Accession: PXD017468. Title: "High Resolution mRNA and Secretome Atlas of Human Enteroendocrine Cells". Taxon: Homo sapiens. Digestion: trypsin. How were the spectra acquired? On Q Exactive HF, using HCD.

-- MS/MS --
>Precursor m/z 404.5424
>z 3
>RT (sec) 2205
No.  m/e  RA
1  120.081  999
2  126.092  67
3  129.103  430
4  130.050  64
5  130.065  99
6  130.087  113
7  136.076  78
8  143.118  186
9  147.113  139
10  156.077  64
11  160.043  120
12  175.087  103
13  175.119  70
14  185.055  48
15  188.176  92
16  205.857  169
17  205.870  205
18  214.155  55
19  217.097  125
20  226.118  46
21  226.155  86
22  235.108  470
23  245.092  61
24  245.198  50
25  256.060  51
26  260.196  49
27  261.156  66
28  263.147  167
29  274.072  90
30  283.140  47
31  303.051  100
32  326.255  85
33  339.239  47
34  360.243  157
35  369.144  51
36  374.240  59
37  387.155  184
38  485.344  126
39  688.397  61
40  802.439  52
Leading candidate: DFFNGKELNK, 85%
Mods: none
Formula: C55H82N14O17
Explained intensity: 46%
Cleavages seen: 5 of 9
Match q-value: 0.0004
Peptide ends: one end was not made by the enzyme
Annotated peaks:
120.081  imm. F
235.108  a_2
129.103  y_1-H2O
147.113  y_1
130.087  y_1-NH3
261.156  y_2
688.397  y_6
245.092  b_2-H2O
374.240  y_3
802.439  y_7